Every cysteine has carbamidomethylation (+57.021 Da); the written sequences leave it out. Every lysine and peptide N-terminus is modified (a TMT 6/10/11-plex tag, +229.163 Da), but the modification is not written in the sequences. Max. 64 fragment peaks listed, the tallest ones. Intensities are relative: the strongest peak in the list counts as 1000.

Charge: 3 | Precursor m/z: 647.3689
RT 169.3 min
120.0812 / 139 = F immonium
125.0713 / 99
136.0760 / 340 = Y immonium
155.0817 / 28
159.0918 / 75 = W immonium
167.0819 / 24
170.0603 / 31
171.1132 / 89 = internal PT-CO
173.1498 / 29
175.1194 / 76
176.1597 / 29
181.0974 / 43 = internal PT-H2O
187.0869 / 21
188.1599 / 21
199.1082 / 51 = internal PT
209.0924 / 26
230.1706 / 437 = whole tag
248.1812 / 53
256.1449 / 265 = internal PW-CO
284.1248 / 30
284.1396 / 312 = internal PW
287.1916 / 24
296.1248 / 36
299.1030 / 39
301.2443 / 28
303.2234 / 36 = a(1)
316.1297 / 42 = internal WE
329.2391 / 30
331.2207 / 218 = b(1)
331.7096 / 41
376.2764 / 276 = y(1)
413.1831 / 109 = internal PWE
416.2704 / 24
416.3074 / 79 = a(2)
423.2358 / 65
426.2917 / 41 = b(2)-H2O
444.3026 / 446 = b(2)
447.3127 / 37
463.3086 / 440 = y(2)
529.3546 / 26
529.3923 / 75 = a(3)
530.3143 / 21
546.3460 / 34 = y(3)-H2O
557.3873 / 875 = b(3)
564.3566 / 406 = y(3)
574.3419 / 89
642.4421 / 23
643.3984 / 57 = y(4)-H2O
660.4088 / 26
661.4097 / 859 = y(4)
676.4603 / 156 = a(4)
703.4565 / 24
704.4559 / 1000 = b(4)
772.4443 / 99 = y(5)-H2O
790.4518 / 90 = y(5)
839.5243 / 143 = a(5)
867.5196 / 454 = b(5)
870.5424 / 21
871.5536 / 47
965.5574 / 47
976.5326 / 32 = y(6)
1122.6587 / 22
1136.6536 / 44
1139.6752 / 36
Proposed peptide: TILFYPWEPTSK, 99%
PTMs: only the fixed ones | Monoisotopic mass: 1939.0861 Da | Precursor mass error: -0.6 ppm | Explained intensity: 86% | From protein: Beta-mannosidase (MANBA, O00462) | Taxon: Homo sapiens | Measured neutral mass: 1939.085 Da | Order taken from the database: none

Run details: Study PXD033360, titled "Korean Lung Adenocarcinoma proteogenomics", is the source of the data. Material from Homo sapiens was analysed. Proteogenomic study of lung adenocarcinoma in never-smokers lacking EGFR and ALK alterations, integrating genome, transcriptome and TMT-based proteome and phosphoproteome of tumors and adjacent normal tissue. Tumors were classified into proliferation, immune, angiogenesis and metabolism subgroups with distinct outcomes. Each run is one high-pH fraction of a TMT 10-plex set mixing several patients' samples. Digestion of the proteins employed trypsin. The peptide ions were fragmented by HCD; the mass spectrometer was Q Exactive.